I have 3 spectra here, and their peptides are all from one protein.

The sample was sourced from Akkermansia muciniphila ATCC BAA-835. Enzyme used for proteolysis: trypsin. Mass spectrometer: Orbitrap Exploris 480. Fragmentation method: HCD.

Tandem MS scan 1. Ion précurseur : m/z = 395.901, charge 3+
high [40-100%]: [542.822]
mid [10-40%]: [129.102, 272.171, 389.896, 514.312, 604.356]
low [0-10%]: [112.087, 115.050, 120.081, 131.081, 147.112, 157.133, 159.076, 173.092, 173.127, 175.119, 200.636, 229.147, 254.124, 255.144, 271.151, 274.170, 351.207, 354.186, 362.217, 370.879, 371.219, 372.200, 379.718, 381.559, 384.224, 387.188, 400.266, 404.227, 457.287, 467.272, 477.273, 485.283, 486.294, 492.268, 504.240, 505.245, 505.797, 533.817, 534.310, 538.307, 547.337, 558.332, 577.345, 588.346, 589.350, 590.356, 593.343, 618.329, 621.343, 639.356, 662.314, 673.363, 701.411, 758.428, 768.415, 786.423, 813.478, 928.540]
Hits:
1. TGGRLPGFKPR, 0.99
Peak identities: 112.087 (R-NH3 immonium) | 115.050 (int. GG) | 120.081 (F immonium) | 131.081 (a2) | 159.076 (b2) | 175.119 (y1) | 200.636 (y3++) | 255.144 (y2-NH3) | 271.151 (int. GGR) | 272.171 (y2) | 274.170 (y4++) | 351.207 (y6++) | 354.186 (b4-H2O) | 362.217 (y10+++) | 372.200 (b4) | 389.896 (parent-H2O+++) | 400.266 (y3) | 457.287 (a5) | 467.272 (b5-H2O) | 485.283 (b5) | 505.797 (y9-NH3++) | 514.312 (y9++) | 534.310 (y10-NH3++) | 542.822 (y10++) | 547.337 (y4) | 593.343 (parent++) | 604.356 (y5) | 621.343 (b7-H2O) | 639.356 (b7) | 701.411 (y6) | 758.428 (a8) | 768.415 (b8-H2O) | 786.423 (b8)

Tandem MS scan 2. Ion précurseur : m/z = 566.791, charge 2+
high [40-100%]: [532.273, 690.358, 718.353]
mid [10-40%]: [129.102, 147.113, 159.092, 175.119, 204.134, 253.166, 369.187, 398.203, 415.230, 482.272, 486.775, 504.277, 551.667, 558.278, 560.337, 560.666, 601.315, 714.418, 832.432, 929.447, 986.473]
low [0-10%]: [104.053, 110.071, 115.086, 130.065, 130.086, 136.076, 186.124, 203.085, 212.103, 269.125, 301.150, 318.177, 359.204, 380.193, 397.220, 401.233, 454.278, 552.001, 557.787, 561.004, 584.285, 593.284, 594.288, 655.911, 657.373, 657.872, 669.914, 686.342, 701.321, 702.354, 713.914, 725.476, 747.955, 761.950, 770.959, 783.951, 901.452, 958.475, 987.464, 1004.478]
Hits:
1. RMLMWPNGK, 0.99
Peak identities: 104.053 (M immonium) | 129.102 (y1-H2O) | 130.086 (y1-NH3) | 147.113 (y1) | 159.092 (W immonium) | 186.124 (y2-H2O) | 204.134 (y2) | 212.103 (int. PN) | 269.125 (int. PNG) | 301.150 (y3-NH3) | 318.177 (y3) | 397.220 (y4-H2O) | 398.203 (y4-NH3) | 401.233 (b3) | 415.230 (y4) | 504.277 (a4) | 532.273 (b4) | 557.787 (parent-H2O++) | 558.278 (parent-NH3++) | 584.285 (y5-NH3) | 601.315 (y5) | 690.358 (a5) | 701.321 (b5-NH3) | 718.353 (b5) | 901.452 (a7) | 929.447 (b7) | 958.475 (a8) | 986.473 (b8)

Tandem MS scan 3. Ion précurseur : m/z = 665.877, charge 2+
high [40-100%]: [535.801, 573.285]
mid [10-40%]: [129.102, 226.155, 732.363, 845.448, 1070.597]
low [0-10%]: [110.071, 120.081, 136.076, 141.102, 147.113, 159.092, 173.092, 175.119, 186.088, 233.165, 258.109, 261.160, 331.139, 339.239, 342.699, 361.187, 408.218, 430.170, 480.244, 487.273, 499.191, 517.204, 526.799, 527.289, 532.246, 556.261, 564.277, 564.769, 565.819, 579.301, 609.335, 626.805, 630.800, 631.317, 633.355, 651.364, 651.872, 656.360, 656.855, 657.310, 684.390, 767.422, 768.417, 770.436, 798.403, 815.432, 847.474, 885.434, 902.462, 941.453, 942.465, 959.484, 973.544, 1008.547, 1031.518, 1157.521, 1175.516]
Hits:
1. LFPKITVNNER, 0.99
Peak identities: 120.081 (F immonium) | 175.119 (y1) | 226.155 (int. PK) | 233.165 (a2) | 261.160 (b2) | 339.239 (int. PKI) | 487.273 (y8++) | 526.799 (y9-H2O++) | 527.289 (y9-NH3++) | 532.246 (y4) | 535.801 (y9++) | 609.335 (y10++) | 631.317 (y5) | 732.363 (y6) | 845.448 (y7) | 973.544 (y8) | 1070.597 (y9)

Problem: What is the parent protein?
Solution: 4-alpha-glucanotransferase (Amuc_1621, B2ULZ7).

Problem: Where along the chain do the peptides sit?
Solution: TGGRLPGFKPR (341-351), LFPKITVNNER (599-609), RMLMWPNGK (613-621).

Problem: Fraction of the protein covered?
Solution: Coverage by residue: 31 of 623 (5%).